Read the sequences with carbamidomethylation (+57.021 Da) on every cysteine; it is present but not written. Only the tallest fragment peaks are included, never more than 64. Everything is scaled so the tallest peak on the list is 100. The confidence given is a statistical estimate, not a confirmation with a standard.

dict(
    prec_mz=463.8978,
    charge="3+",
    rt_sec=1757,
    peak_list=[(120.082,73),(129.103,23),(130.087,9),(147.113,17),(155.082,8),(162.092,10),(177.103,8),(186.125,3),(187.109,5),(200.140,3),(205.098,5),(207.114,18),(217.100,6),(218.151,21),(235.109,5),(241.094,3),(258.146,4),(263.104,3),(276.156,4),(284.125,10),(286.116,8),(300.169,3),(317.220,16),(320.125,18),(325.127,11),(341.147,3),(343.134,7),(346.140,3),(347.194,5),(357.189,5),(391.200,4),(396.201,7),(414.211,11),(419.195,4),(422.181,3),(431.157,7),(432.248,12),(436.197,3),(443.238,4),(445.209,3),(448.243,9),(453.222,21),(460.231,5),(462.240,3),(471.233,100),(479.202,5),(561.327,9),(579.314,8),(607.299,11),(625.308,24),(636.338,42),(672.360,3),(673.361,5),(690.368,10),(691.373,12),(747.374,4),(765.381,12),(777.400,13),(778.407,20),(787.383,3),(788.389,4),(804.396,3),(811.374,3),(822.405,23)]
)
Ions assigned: y1+ 147.113, y2+ 218.151, y3+ 317.220, y4+ 432.248, y5+ 579.314, y6+ 636.338, y7+ 765.381, y8+ 822.405, y9++ 460.231, b2+ 186.125, b4+ 300.169, b5+ 357.189, b6+ 414.211, b7+ 471.233, b9+ 625.308, b11+ 811.374, y1-H2O+ 129.103, y1-NH3+ 130.087, y2-H2O+ 200.140, y7-H2O+ 747.374, y8-H2O+ 804.396, b6-H2O+ 396.201, b7-H2O+ 453.222, b9-H2O+ 607.299, a7+ 443.238, GP internal 155.082, GF-CO internal 177.103, GF internal 205.098, FD-CO internal 235.109, FD internal 263.104, PGE internal 284.125, GFD internal 320.125, GPGE internal 341.147, GFDV internal 419.195, immonium F 120.082
Best candidate: KGGGGGGPGEGFDVAK
Match confidence: 99%
Elemental formula: C59H92N18O21
Share of listed intensity explained: 73%
From protein: Developmentally-regulated GTP-binding protein 1 (DRG1, Q9Y295)
Protein positions: 46-61

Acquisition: Taxonomy: Homo sapiens. MS2 fragmentation method: HCD.